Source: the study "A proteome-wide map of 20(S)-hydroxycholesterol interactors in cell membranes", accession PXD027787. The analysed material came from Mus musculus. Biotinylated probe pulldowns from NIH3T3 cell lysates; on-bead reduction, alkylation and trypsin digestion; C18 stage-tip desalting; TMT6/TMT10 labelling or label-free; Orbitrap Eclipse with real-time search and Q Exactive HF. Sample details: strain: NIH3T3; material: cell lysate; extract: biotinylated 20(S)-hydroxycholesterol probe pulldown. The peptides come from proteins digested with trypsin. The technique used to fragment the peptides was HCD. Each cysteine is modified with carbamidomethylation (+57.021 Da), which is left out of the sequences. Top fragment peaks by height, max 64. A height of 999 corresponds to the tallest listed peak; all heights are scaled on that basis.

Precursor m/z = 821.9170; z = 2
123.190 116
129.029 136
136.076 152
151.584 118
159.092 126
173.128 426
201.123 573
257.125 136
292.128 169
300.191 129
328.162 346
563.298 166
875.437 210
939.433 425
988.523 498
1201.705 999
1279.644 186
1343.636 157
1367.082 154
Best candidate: SLVYQLNFDQM[Oxidation]LR [highly likely, 90%]
Modified residues: oxidation on M11; Source protein: Alpha-1,6-mannosyl-glycoprotein 2-beta-N-acetylglucosaminyltransferase (Mgat2, Q921V5); Residues: 88-100; Organism: Mus musculus; Residues whose order the peaks leave open: S1-L2, Y4-L6, N7-D9, Q10-R13
Identified fragments: y_4 at 563.298 | y_7 at 939.433 | y_10 at 1343.636 | b_2 at 201.123 | b_3 at 300.191 | y_7-CH4SO at 875.437 | y_8-CH4SO at 988.523 | y_10-CH4SO at 1279.644 | a_2 at 173.128 | imm(Y) at 136.076